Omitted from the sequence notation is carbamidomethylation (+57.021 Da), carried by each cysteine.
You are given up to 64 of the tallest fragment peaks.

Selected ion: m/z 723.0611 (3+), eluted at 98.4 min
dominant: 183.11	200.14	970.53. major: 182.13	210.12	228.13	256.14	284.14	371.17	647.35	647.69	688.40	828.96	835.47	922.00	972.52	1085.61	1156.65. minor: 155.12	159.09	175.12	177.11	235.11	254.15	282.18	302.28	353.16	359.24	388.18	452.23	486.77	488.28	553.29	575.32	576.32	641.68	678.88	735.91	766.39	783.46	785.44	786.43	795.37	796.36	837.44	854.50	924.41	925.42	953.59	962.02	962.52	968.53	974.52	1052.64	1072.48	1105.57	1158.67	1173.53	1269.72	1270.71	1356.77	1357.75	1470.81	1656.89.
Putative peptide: QVPWSVNSIALHFLSEAIR (almost certain)
Elemental formula: C100H155N27O27
Precursor error: +1.3 ppm
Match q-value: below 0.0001
Precursor neutral mass: 2166.161 Da
Order taken from the database: Q1-V2, A17-I18
Assigned peaks: [(175.12, "y1"), (359.24, "y3"), (488.28, "y4"), (575.32, "y5"), (688.40, "y6"), (835.47, "y7"), (972.52, "y8"), (486.77, "y8^2"), (1085.61, "y9"), (1156.65, "y10"), (1269.72, "y11"), (1356.77, "y12"), (678.88, "y12^2"), (1470.81, "y13"), (735.91, "y13^2"), (785.44, "y14^2"), (828.96, "y15^2"), (922.00, "y16^2"), (970.53, "y17^2"), (647.35, "y17^3"), (228.13, "b2"), (962.02, "y17-NH3^2"), (210.12, "b2-H2O"), (200.14, "a2"), (256.14, "int. PW-CO"), (284.14, "int. PW"), (353.16, "int. PWS-H2O"), (371.17, "int. PWS"), (388.18, "int. SVNS"), (159.09, "imm W"), (647.69, "y17^3 iso1"), (962.52, "y17-NH3^2 iso1")]

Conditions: Sample origin: Ectocarpus siliculosus. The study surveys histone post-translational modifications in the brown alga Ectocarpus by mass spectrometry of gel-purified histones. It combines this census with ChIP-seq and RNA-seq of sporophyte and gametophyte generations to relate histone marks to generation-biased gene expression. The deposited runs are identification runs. Experimental condition: strain: Ec32; material: histones from isolated nuclei; extract: acid-extracted histones, SDS-PAGE gel band, protease digest. The proteins had been digested by trypsin. Spectra were acquired by HCD fragmentation; the instrument was Q Exactive HF-X.